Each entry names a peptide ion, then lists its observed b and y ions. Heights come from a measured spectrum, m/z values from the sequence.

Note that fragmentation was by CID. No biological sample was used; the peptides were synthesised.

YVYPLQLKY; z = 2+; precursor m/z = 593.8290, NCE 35
182.081 3 y1
263.139 39 b2
276.163 1 y4++
310.176 13 y2
332.705 1 y5++
381.231 13 y6++
423.260 4 y3
426.202 21 b3
462.763 39 y7++
503.292 5 b8++
523.255 1 b4
551.319 2 y4
636.339 2 b5
664.403 1 y5
761.456 70 y6
764.398 5 b6
877.482 23 b7
924.519 100 y7
1005.577 7 b8
1023.587 2 y8

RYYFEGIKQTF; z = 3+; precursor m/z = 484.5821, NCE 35
166.086 18 y1
242.121 1 b3++
262.147 1 y4++
267.134 6 y2
315.655 5 b4++
318.689 4 y5++
320.172 4 b2
347.200 12 y6++
380.177 32 b5++
395.193 4 y3
408.687 11 b6++
411.721 4 y7++
465.229 27 b7++
483.235 4 b3
485.256 1 y8++
523.287 24 y4
529.277 1 b8++
566.787 1 y9++
593.306 10 b9++
630.303 28 b4
636.372 6 y5
643.830 100 b10++
648.319 1 y10++
693.393 20 y6
759.346 18 b5
816.367 19 b6
822.436 2 y7
929.452 7 b7
969.504 1 y8
1057.547 2 b8

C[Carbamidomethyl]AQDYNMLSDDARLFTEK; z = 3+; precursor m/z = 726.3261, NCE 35
232.075 6 b2
276.155 1 y2
319.181 1 y5++
360.134 7 b3
377.203 1 y3
397.232 1 y6++
432.751 10 y7++
475.161 4 b4
490.264 4 y8++
524.271 2 y4
547.777 3 y9++
591.293 9 y10++
637.356 3 y5
638.224 4 b5
647.836 7 y11++
713.356 10 y12++
752.267 1 b6
770.377 27 y13++
770.811 27 b13++
793.457 2 y6
827.353 2 b14++
851.909 42 y14++
864.494 1 y7
883.307 2 b7
900.888 5 b15++
909.422 73 y15++
951.411 1 b16++
973.452 100 y16++
979.521 3 y8
996.391 2 b8
1008.970 11 y17++
1015.933 2 b17++
1083.423 1 b9
1094.548 1 y9
1181.580 2 y10
1198.450 1 b10
1294.664 1 y11
1313.477 1 b11
1384.514 1 b12
1425.704 1 y12
1540.615 1 b13
1901.816 1 b16

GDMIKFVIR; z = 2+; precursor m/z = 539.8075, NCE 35
173.056 1 b2
175.119 12 y1
273.141 1 b5++
288.203 10 y2
304.096 35 b3
331.721 8 y5++
387.271 22 y3
388.263 12 y6++
396.210 1 b7++
417.180 15 b4
453.783 85 y7++
511.297 40 y8++
534.340 88 y4
545.275 1 b5
662.435 100 y5
692.344 9 b6
775.519 21 y6
791.412 6 b7
904.496 9 b8
906.559 3 y7

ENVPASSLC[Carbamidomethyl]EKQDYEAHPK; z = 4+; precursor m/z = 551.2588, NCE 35
191.116 1 y3++
244.093 49 b2
244.166 49 y2
287.136 1 y7+++
291.156 3 y5++
343.161 22 b3
372.521 10 y9+++
372.687 10 y6++
381.224 4 y3
415.535 1 y10+++
430.201 7 y7++
452.262 13 y4
494.230 18 y8++
506.573 14 y12+++
511.251 5 b5
535.584 40 y13+++
564.595 56 y14+++
581.304 14 y5
588.274 100 y15+++
598.283 2 b6
620.625 5 y16+++
672.317 5 b12++
685.315 7 b7
685.974 1 b18+++
702.814 26 y11++
729.830 19 b13++
744.367 10 y6
759.356 6 y12++
798.399 4 b8
802.872 4 y13++
811.362 3 b14++
846.388 15 y14++
859.394 6 y7
881.907 5 y15++
930.433 3 y16++
958.430 1 b9
987.453 4 y8
1087.472 1 b10
1215.567 1 b11

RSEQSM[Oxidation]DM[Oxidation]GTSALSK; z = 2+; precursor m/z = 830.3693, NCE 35
234.145 3 y2
244.140 4 b2
347.229 15 y3
373.183 18 b3
418.266 8 y4
463.218 1 y9++
499.189 2 b8++
501.242 11 b4
505.298 11 y5
527.700 3 b9++
578.224 9 b10++
606.346 5 y6
621.740 2 b11++
644.281 5 y12++
657.258 13 b12++
663.367 14 y7
708.803 3 y13++
735.309 19 b6
752.319 2 y14++
757.317 44 b14++
810.403 80 y8
850.336 100 b7
925.430 4 y9
997.371 18 b8
1054.393 4 b9
1072.465 4 y10
1155.441 14 b10
1159.497 7 y11
1242.473 7 b11
1287.556 8 y12
1313.510 23 b12
1426.594 30 b13
1503.630 3 y14
1513.626 14 b14